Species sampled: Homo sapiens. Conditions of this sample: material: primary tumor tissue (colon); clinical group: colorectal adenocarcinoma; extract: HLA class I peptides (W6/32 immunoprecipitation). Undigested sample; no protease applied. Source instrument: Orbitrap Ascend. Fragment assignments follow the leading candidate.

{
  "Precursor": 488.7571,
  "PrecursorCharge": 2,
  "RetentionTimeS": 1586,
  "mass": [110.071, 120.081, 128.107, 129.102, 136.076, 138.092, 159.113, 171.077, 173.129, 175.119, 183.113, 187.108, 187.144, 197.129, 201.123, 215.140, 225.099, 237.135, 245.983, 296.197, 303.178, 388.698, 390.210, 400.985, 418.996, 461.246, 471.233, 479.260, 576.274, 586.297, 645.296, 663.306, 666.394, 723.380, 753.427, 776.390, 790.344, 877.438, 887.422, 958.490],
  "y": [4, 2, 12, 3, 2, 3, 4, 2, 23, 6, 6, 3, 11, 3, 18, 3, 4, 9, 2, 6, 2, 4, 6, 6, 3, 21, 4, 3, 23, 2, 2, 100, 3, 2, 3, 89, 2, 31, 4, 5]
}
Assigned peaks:
ion	m/z
y1	175.119
y2	303.178
y3	390.210
y4	461.246
y5	576.274
y6	663.306
y7	776.390
y7^2+	388.698
y8	877.438
b2	201.123
y6-H2O	645.296
b2-H2O	183.113
b3-H2O	296.197
a2	173.129
TI-CO internal	187.144
TI-H2O internal	197.129
TI internal	215.140
Sequence: VTISDASQR (prob. 99%)
Elemental formula: C39H69N13O16
Calculated monoisotopic mass: 975.4985 Da
Mass error: +1.1 ppm
Share of listed intensity explained: 80%
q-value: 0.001
Source protein: Band 4.1-like protein 2 (EPB41L2, O43491)
Residues: 878-886
Taxon: Homo sapiens
Observed mass: 975.500 Da